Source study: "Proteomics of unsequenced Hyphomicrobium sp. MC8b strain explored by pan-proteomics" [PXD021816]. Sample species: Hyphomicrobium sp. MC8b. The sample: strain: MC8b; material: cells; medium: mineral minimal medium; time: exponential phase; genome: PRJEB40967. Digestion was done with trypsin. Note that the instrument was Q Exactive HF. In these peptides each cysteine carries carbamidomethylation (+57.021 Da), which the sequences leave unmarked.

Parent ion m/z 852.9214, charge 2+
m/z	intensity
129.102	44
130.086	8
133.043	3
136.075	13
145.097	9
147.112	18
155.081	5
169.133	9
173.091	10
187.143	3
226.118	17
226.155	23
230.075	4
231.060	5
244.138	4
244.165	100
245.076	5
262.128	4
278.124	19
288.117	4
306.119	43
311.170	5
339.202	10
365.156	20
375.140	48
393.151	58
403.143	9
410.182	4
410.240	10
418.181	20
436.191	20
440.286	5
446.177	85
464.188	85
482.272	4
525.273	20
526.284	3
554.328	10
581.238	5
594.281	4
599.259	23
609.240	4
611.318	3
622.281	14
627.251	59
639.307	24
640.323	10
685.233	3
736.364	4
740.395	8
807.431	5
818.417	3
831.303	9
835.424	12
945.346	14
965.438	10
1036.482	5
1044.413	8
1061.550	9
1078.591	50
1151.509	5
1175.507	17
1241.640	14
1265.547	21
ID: (pyro)-QGHSAYPQIADNPVPK
Certainty: moderate
Other candidates: (pyro)-QGHSAYPQLADNPVPK - very low
Annotated peaks (best match):
129.102	44	y1-H2O+
130.086	8	y1-NH3+
133.043	3	?
136.075	13	imm Y
145.097	9	?
147.112	18	y1+
155.081	5	?
169.133	9	?
173.091	10	?
187.143	3	?
226.118	17	internal PQ
226.155	23	y2-H2O+
230.075	4	internal DN
231.060	5	?
244.138	4	?
244.165	100	y2+
245.076	5	?
262.128	4	?
278.124	19	a3+
288.117	4	?
306.119	43	b3+
311.170	5	internal NPV
339.202	10	internal PQI
365.156	20	a4+
375.140	48	b4-H2O+
393.151	58	b4+
403.143	9	?
410.182	4	?
410.240	10	internal PQIA
418.181	20	?
436.191	20	a5+
440.286	5	y4+
446.177	85	b5-H2O+
464.188	85	b5+
482.272	4	?
525.273	20	?
526.284	3	?
554.328	10	y5+
581.238	5	?
594.281	4	?
599.259	23	a6+
609.240	4	b6-H2O+
611.318	3	?
622.281	14	?
627.251	59	b6+
639.307	24	internal PQIADN
640.323	10	?
685.233	3	?
736.364	4	?
740.395	8	y7+
807.431	5	?
818.417	3	?
831.303	9	?
835.424	12	?
945.346	14	?
965.438	10	b9+
1036.482	5	b10+
1044.413	8	?
1061.550	9	?
1078.591	50	y10+
1151.509	5	b11+
1175.507	17	?
1241.640	14	y11+
1265.547	21	b12+